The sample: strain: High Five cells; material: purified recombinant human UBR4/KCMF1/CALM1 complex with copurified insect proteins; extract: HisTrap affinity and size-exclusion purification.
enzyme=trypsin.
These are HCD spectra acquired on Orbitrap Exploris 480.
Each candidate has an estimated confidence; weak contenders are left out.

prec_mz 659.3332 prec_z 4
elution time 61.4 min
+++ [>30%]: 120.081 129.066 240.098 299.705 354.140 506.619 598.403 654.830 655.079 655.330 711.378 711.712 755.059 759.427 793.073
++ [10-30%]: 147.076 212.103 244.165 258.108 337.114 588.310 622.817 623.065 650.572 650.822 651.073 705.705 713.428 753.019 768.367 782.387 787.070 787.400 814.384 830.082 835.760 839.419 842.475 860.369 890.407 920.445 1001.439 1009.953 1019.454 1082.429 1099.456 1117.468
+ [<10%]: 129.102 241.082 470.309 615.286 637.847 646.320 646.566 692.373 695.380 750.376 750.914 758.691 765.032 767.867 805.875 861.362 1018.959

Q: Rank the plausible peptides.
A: EQNMGQRASDTRGITFEDVRVPK 0.99

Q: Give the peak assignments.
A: 120.08 [immonium F], 129.10 [y1-H2O], 240.10 [b2-H2O], 241.08 [b2-NH3], 244.17 [y2], 258.11 [b2], 299.71 [y5^2+], 354.14 [b3-H2O], 506.62 [y13^3+], 598.40 [y5], 654.83 [parent-H2O^4+], 655.08 [parent-NH3^4+], 655.33 [parent-NH3^4+ isotope], 692.37 [y18^3+], 711.38 [y19^3+], 711.71 [y19^3+ isotope], 713.43 [y6], 750.91 [y13-NH3^2+], 755.06 [y20^3+], 759.43 [y13^2+], 793.07 [y21^3+], 814.38 [b15-H2O^2+], 835.76 [y22^3+], 842.48 [y7], 1009.95 [b18-H2O^2+], 1018.96 [b18^2+], 1019.45 [b18^2+ isotope], 1099.46 [b10-H2O], 1117.47 [b10]

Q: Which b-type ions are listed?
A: b2, b10 and b18.